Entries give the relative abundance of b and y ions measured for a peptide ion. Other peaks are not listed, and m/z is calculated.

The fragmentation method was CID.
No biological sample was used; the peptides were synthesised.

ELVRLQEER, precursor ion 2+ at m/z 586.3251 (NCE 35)
175.119 90 y1
243.134 20 b2
304.162 739 y2
415.728 30 y6++
433.204 60 y3
465.262 30 y7++
498.303 80 b4
499.269 20 b8++
521.804 420 y8++
561.263 100 y4
611.388 30 b5
674.347 210 y5
739.446 120 b6
868.489 999 b7
997.531 290 b8

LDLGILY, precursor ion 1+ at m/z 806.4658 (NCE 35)
295.165 30 y2
342.202 50 b3
399.224 200 b4
408.249 20 y3
465.271 20 y4
512.308 839 b5
578.355 90 y5
625.392 999 b6
693.382 30 y6

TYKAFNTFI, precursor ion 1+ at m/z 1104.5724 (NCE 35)
393.213 70 b3
464.250 200 b4
494.261 30 y4
611.319 370 b5
641.329 40 y5
712.366 40 y6
725.362 280 b6
826.409 480 b7
840.461 470 y7
973.478 999 b8
1003.525 20 y8

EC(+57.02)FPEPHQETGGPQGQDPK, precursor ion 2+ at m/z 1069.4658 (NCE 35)
359.193 20 y3
437.149 30 b3
544.273 60 y5
663.244 60 b5
672.331 20 y6
689.821 20 y13++
738.347 350 y14++
769.384 90 y7
797.833 20 b14++
826.405 120 y8
851.395 539 y16++
883.427 140 y9
890.373 30 b16++
897.356 120 b7
924.929 260 y17++
947.887 829 b17++
984.474 180 y10
996.413 50 b18++
1004.945 160 y18++
1025.415 120 b8
1113.517 130 y11
1154.457 140 b9
1241.576 120 y12
1255.505 100 b10
1312.526 60 b11
1369.548 80 b12
1378.635 30 y13
1475.687 519 y14
1594.659 60 b14
1604.730 20 y15
1651.681 10 b15
1701.783 50 y16
1779.739 60 b16
1894.766 999 b17

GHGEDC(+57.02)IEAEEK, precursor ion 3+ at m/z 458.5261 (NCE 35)
147.113 20 y1
248.593 20 b5++
276.155 60 y2
303.142 80 y5++
328.608 160 b6++
359.685 100 y6++
385.150 929 b7++
405.198 50 y3
439.700 50 y7++
449.672 310 b8++
476.235 330 y4
485.190 60 b9++
496.179 40 b5
549.711 50 b10++
605.278 999 y5
614.233 40 b11++
656.209 200 b6
718.362 130 y6
769.293 100 b7